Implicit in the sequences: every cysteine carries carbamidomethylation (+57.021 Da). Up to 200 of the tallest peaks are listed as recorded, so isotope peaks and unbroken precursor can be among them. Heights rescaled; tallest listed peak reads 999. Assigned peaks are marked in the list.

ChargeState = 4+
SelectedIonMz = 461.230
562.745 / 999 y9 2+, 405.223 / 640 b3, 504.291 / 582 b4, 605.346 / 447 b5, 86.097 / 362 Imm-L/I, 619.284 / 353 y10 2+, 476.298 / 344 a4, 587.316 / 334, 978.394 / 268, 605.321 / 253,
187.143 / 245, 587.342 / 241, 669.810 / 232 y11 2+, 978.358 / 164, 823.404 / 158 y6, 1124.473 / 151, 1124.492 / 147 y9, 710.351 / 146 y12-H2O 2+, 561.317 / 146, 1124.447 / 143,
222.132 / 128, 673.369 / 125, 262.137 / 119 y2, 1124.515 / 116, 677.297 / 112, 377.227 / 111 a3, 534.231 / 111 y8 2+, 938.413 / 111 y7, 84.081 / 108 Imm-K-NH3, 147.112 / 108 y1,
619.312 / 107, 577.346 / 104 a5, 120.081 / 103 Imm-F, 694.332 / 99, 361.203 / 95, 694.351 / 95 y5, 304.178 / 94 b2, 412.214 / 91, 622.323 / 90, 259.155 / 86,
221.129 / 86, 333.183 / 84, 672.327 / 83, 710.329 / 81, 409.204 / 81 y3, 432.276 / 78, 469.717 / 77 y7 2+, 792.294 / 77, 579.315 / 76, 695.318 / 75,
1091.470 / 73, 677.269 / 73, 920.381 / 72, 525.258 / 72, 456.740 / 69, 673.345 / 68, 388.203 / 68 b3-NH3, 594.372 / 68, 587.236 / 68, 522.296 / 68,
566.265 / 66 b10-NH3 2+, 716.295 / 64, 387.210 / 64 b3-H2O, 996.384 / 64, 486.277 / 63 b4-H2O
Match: RFTVTIGEDEREFDK (prob. 99%)
Molecular formula: C80H124N22O28 | Backbone bonds with an ion: 12 of 14 | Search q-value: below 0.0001 | Source protein: Zinc finger CCCH domain-containing protein 18 (ZC3H18, Q86VM9) | Protein positions: 329-343 | Organism: Homo sapiens | Precursor neutral mass: 1840.891 Da | Order taken from the database: R1-F2, R11-E12

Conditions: Organism(s): Homo sapiens. The sample: material: induced pluripotent stem cells; strain: 32R1-P32. Digestion enzyme: trypsin. Acquisition was done on TripleTOF 5600.